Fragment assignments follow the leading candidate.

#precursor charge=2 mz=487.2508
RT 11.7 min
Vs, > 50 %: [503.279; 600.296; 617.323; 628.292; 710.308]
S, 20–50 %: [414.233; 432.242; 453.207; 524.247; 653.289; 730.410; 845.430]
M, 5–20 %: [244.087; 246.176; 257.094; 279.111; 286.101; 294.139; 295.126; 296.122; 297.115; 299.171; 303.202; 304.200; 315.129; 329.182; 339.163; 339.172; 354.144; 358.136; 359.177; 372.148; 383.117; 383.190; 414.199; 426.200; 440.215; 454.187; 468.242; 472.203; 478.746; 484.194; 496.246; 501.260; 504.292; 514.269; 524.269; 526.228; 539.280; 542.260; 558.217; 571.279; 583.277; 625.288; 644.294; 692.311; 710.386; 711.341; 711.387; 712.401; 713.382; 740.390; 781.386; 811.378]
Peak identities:
246.176: y2
303.202: y3
432.242: y4
503.279: y5
617.323: y6
730.410: y7
845.430: y8
542.260: b5
414.233: y4-H2O
600.296: y6-NH3
712.401: y7-H2O
713.382: y7-NH3
339.163: b3-H2O
453.207: b4-H2O
454.187: b4-NH3
524.247: b5-H2O
653.289: b6-H2O
710.308: b7-H2O
329.182: a3
299.171: int INA
315.129: int NAE
372.148: int NAEG
414.199: int DINA
Assignment: QDINAEGVK (confident)
Theoretical neutral mass: 972.4876 Da | Matched intensity: 63%

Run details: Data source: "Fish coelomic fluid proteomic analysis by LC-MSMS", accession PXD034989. The protein sample was treated with trypsin for digestion. Instrument: timsTOF Pro.